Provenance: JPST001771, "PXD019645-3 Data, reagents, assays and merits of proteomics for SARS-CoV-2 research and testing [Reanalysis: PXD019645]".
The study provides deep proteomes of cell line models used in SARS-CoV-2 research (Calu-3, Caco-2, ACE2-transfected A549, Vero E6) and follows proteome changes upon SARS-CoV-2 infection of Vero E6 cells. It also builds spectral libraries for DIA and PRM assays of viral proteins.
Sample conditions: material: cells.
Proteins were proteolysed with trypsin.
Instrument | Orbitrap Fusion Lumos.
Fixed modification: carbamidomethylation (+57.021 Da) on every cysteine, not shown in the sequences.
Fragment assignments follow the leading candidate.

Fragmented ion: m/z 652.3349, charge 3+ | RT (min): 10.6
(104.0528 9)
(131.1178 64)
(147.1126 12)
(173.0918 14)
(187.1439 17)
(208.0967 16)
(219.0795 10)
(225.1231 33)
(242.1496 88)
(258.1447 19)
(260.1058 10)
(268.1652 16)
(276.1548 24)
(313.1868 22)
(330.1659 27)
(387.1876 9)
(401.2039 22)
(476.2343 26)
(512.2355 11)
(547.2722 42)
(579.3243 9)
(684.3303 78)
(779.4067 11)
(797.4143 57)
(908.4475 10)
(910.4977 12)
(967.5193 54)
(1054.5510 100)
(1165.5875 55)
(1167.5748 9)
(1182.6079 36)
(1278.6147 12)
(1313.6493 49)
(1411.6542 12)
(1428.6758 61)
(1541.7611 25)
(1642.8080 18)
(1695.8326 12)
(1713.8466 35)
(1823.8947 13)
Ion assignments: 147.1126: y1, 276.1548: y2, 476.2343: y4, 547.2722: y5, 684.3303: y6, 797.4143: y7, 910.4977: y8, 967.5193: y9, 1054.5510: y10, 1182.6079: y11, 1313.6493: y12, 1428.6758: y13, 1541.7611: y14, 1642.8080: y15, 1713.8466: y16, 242.1496: b2, 313.1868: b3, 258.1447: y2-H2O, 387.1876: y3-H2O, 779.4067: y7-H2O, 1165.5875: y11-NH3, 1411.6542: y13-NH3, 1695.8326: y16-H2O, 1823.8947: y17-H2O, 225.1231: b2-NH3, 173.0918: AT internal, 260.1058: MQ internal, 330.1659: TLD internal, 401.2039: ATLD internal, 104.0528: imm M
Top candidate: LQATLDMQSGIIHAAEEK
Confidence: 99%
Chemical formula: C83H139N23O29S | Precursor mass error: -0.1 ppm | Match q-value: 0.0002 | Precursor neutral mass: 1953.983 Da | Residues the ladder does not order: L1-Q2, A15-E16